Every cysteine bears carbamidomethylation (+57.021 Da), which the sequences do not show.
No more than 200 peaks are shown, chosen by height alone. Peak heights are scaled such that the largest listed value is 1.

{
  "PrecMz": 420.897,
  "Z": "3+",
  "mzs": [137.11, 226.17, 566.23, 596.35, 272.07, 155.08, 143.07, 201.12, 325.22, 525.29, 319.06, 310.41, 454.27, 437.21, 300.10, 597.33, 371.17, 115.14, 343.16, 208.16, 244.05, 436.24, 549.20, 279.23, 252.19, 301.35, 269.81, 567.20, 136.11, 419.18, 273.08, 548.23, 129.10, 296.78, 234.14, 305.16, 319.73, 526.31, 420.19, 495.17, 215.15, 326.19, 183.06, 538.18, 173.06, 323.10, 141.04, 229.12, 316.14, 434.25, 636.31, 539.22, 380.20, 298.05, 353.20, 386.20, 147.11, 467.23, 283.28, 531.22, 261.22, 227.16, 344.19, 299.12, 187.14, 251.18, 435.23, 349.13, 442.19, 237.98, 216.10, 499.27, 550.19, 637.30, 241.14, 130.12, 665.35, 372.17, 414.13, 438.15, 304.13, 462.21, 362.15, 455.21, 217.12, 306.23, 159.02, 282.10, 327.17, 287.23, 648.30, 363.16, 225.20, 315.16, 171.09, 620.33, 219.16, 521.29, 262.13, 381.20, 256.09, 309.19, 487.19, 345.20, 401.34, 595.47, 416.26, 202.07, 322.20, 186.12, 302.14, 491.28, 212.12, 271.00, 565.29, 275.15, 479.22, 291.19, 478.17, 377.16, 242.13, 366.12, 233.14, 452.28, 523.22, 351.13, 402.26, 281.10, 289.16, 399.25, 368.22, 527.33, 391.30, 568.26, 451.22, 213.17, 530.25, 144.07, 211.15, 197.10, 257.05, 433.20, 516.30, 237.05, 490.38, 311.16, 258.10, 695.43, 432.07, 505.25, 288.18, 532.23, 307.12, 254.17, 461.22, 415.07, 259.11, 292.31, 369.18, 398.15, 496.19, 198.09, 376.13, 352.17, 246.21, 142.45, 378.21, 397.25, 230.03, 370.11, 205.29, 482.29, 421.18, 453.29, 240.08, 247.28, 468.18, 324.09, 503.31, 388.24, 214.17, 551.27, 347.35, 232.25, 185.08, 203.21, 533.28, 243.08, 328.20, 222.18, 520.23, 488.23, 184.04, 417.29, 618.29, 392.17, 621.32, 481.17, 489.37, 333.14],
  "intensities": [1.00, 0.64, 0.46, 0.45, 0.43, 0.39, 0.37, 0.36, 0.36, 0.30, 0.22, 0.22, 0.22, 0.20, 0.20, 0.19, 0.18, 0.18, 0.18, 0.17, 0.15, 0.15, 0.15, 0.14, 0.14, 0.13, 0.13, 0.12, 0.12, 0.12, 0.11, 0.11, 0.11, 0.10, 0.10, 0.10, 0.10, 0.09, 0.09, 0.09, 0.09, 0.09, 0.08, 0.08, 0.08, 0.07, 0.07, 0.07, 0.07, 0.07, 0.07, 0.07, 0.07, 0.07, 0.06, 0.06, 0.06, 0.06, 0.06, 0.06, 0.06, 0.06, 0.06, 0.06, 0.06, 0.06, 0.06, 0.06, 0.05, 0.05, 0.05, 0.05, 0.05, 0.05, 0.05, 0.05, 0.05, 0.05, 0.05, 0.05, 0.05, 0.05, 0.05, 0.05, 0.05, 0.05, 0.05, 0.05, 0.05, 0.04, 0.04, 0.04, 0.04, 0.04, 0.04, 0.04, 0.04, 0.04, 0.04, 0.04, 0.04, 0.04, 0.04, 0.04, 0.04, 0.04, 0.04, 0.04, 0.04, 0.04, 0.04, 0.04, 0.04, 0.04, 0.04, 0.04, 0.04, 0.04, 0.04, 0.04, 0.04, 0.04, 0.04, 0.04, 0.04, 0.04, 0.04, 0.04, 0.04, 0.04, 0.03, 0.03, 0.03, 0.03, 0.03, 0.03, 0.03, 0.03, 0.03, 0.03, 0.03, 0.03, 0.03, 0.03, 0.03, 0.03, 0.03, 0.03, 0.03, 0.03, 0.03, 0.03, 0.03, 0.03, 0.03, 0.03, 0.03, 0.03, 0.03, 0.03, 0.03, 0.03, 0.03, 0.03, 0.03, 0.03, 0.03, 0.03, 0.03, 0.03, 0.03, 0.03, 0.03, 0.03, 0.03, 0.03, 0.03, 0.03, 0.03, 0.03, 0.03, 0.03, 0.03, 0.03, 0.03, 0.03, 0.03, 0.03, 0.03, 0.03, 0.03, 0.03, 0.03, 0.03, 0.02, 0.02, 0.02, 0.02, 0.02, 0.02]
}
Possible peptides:
#1 ADK(+8.01)NEVAAEVAK(+8.01) 0.99
PTMs: a heavy SILAC label on K3 and a heavy SILAC label on K12
Chemical formula: C40[13C]12H89N11[15N]4O20
Matched intensity: 34%
Order not shown by the fragments: A1-N4
Fragment matches:
ion	m/z
y_1-H2O	137.11
y_2	226.17
b_5	566.23
y_6	596.35
y_1	155.08
y_3	325.22
y_5	525.29
y_4	454.27
b_4	437.21
y_6 isotope	597.33
y_2-H2O	208.16
y_4-H2O	436.24
b_5-NH3	549.20
b_5 isotope	567.20
b_5-H2O	548.23
b_3-H2O	305.16
y_5 isotope	526.31
b_5-NH3 isotope	550.19
b_6	665.35
b_4 isotope	438.15
y_4 isotope	455.21
y_7	695.43

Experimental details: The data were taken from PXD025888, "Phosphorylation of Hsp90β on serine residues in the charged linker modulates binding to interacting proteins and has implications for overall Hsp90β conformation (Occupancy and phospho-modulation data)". Species sampled: Homo sapiens. Run on Orbitrap Fusion. The fragment scans are low resolution (about ±0.5 m/z).